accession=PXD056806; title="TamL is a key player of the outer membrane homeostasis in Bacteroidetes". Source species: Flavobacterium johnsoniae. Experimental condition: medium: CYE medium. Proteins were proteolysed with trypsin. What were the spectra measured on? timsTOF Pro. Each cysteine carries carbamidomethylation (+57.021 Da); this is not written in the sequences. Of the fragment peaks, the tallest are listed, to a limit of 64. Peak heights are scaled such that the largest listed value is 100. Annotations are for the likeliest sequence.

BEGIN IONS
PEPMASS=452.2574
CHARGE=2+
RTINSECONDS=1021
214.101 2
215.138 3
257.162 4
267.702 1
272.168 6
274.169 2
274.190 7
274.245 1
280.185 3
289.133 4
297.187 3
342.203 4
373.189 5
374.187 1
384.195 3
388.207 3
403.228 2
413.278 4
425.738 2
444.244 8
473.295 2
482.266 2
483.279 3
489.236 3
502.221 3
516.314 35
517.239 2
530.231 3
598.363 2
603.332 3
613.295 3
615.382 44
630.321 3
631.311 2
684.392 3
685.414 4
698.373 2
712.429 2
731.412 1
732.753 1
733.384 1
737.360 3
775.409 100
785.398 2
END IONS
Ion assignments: y2-NH3 257.162 | y2 274.190 | b2 289.133 | internal VLE 342.203 | internal CVL 373.189 | b3 388.207 | y3 403.228 | b4-H2O 483.279 | y4 516.314 | y5-NH3 598.363 | b5-NH3 613.295 | y5 615.382 | b5 630.321 | y6 775.409
Sequences that fit:
- KCVLEVR (99%)
Formula: C38H70N12O11S; Error: -0.6 ppm; Share of listed intensity explained: 74%; Backbone bonds with an ion: 5 of 6; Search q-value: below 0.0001; Precursor neutral mass: 902.500 Da; Order not fixed by the main ion series: V6-R7